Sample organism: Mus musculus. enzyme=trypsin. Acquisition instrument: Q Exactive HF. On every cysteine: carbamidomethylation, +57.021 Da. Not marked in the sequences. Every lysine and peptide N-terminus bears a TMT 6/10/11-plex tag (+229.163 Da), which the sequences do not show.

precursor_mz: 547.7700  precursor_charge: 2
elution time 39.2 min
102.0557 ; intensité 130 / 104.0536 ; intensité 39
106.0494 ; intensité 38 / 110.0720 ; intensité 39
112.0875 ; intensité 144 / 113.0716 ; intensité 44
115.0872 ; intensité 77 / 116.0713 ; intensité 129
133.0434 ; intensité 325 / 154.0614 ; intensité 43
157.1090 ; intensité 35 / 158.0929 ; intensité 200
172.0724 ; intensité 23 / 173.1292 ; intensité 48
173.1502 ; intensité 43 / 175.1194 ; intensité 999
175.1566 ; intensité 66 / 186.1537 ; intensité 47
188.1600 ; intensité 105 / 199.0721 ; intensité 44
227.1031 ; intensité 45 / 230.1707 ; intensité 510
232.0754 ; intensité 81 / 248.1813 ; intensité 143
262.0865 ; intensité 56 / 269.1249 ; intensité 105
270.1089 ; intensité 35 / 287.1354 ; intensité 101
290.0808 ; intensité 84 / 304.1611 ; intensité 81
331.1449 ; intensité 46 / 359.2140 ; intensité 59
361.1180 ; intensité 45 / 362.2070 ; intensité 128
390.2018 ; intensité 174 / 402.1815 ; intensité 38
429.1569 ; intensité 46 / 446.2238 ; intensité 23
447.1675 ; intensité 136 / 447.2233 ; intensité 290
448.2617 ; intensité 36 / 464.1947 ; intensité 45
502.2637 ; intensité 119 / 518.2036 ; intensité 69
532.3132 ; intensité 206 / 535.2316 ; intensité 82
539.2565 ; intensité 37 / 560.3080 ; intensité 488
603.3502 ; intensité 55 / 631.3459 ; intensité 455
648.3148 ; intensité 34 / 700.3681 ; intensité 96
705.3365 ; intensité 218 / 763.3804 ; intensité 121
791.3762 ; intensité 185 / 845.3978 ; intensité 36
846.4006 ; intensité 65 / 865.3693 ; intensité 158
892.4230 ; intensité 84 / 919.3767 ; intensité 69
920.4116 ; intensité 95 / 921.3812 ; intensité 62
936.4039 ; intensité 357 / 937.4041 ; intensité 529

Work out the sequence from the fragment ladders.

With m/z 547.7700 and charge 2+, the precursor has a neutral mass of 1093.525 Da.

The y ladder begins at 19.018 (water plus a proton) and is read from the C-terminus:
y1 175.1194: +156.1016 = R
y2 304.1611: +129.0417 = E
y3 464.1947: +160.0336 = C(+57.02)
y4 535.2316: +71.0369 = A
y5 648.3148: +113.0832 = L/I
y6 705.3365: +57.0217 = G
MH+ minus the last y ion: 389.20 = C(+57.02) with the terminal +229.16

In the b series, reading runs from the N-terminus and begins at a proton (1.007):
b1 390.2018: +389.1945 = C(+57.02) with the terminal +229.16
b2 447.2233: +57.0215 = G
b3 560.3080: +113.0847 = L/I
b4 631.3459: +71.0379 = A
b5 791.3762: +160.0303 = C(+57.02)
b6 920.4116: +129.0354 = E
Delta (MH+ - H2O - last b): 156.11 = R

Peptide match CGLACER; calc. mass 1093.521 Da. Caveat: nothing in these steps tells L from I.

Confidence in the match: 99%
Labelled peaks:
* 175.1194 = y1
* 230.1707 = cleaved tag
* 560.3080 = b3
* 631.3459 = b4
* 133.0434 = imm. C(cam)
* 447.2233 = b2
* 705.3365 = y6
* 532.3132 = a3
* 158.0929 = y1-NH3
* 791.3762 = b5
* 390.2018 = b1
* 112.0875 = imm. R-NH3
* 447.1675 = y3-NH3
* 102.0557 = imm. E
* 362.2070 = a1
* 763.3804 = a5
* 287.1354 = y2-NH3
* 920.4116 = b6
* 290.0808 = int CE
* 892.4230 = a6
* 535.2316 = y4
* 232.0754 = int AC
* 304.1611 = y2
* 518.2036 = y4-NH3
* 262.0865 = int CE-CO
* 603.3502 = a4
* 361.1180 = int ACE
* 464.1947 = y3
* 402.1815 = int GLAC
* 539.2565 = p-NH3^2+
* 157.1090 = y1-H2O
* 648.3148 = y5